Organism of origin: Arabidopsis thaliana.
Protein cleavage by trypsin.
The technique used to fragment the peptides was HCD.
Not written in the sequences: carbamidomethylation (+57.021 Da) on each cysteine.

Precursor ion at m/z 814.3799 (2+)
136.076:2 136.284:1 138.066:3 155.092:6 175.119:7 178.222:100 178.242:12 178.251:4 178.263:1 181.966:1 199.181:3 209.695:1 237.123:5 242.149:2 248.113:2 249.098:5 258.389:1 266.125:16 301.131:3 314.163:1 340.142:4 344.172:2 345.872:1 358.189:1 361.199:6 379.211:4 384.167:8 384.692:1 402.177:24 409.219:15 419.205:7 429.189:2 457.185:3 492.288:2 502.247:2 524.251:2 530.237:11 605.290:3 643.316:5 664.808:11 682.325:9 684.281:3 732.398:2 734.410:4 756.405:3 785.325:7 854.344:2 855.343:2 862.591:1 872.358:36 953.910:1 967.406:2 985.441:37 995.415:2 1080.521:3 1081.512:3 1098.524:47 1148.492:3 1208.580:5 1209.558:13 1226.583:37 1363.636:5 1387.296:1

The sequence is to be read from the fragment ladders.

The precursor's neutral mass is 1626.745 Da, given m/z 814.3799 and charge 2+.

y series (read from the C-terminus; start 19.018, water plus a proton):
y1 175.119: +156.101 = R
y3 409.219: +234.100 = a gap, perhaps A + Y, or F + S, or H + P
y4 524.251: +115.032 = D
y5 684.281: +160.030 = C(+57.02)
y6 785.325: +101.044 = T
y7 872.358: +87.033 = S
y8 985.441: +113.083 = L/I
y9 1098.524: +113.083 = L/I
y10 1226.583: +128.059 = Q
y11 1363.636: +137.053 = H
Delta (MH+ - last y): 264.12 = a gap, perhaps T + Y

For the b series, read from the N-terminus and start from a proton (1.007):
b? 402.177: +401.170 = a gap (residues unknown)
b? 530.237: +128.060 = Q
b? 643.316: +113.079 = L/I
b? 756.405: +113.089 = L/I

These steps get as far as <264.12>HQLLSTCD<234.100>R, leaving the gaps open. L = Leu or Ile.

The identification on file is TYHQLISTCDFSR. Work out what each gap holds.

TY accounts for the 264.12 gap (calc. 264.111).
FS accounts for the 234.100 gap (calc. 234.100).
Total: 1626.746 Da calculated, 1626.745 Da from the precursor.

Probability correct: 0.99
Matched peaks: imm Y 136.076, y1 175.119, a2 237.123, int QL 242.149, int HQ 266.125, int YH 301.131, int HQL 379.211, b3-H2O 384.167, b3 402.177, y3 409.219, int YHQ 429.189, y4 524.251, b4 530.237, b5 643.316, y11++ 682.325, y5 684.281, b6 756.405, y6 785.325, y7-H2O 854.344, y7 872.358, y8 985.441, y9-H2O 1080.521, y9 1098.524, y10-H2O 1208.580, y10-NH3 1209.558, y10 1226.583, y11 1363.636